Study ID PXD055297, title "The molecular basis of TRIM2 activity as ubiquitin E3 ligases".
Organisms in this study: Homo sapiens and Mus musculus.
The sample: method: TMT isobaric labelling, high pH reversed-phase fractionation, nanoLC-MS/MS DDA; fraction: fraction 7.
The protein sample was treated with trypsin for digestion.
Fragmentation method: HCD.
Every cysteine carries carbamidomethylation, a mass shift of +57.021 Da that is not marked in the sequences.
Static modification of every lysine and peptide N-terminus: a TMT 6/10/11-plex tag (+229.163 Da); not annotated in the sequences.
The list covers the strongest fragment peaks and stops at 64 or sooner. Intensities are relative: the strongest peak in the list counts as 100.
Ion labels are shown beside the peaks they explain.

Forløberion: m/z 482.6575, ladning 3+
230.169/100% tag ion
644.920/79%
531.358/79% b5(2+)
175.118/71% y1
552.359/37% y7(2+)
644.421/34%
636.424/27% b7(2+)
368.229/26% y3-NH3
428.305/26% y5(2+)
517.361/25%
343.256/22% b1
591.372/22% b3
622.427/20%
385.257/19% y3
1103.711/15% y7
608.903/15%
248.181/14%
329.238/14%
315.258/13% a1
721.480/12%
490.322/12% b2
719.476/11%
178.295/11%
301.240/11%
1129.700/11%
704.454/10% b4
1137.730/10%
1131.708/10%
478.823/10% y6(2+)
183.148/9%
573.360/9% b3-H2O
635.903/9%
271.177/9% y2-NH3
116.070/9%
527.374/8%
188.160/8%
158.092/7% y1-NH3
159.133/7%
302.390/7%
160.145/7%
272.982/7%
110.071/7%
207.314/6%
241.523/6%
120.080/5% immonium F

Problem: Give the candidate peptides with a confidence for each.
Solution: IFTLKPLR (confidence 0.99)

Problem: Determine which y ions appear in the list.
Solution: y1, y3, y5, y6 and y7.